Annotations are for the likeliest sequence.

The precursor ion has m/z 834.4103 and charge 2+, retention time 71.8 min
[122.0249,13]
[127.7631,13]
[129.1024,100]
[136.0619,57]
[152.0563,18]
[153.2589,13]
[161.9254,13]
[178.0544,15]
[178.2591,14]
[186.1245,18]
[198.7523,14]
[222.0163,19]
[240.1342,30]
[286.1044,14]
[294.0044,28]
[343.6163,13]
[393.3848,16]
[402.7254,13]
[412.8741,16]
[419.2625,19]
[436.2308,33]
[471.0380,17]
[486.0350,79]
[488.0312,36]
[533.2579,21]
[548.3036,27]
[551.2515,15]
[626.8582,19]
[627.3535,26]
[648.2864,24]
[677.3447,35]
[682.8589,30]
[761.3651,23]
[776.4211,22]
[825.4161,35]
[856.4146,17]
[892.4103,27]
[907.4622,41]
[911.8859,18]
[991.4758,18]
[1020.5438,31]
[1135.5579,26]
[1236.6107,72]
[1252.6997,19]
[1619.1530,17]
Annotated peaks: {"y1-H2O": 129.1024, "y2-H2O": 186.1245, "b3-H2O": 286.1044, "y4": 419.2625, "b5": 533.2579, "y5": 548.3036, "b6": 648.2864, "y6": 677.3447, "y12²⁺": 682.8589, "b7": 761.3651, "y7": 776.4211, "precursor-H2O²⁺": 825.4161, "b8": 892.4103, "y8": 907.4622, "b9": 991.4758, "y9": 1020.5438, "y10": 1135.5579, "y11": 1236.6107}
Proposed sequence: SSEKTDLMVEESKGK
Reliability: 99%
Mods: none
Calculated monoisotopic mass: 1666.8084 Da
Error: -1.4 ppm
Intensity explained: 49%
Bond coverage: 9 of 14
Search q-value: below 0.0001
Protein: 6-phosphogluconate dehydrogenase, decarboxylating (gnd, Q931R3)
Location: 34-48

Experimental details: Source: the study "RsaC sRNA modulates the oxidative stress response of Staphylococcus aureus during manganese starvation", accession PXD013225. The sample was sourced from Staphylococcus aureus. The peptides result from digestion with trypsin.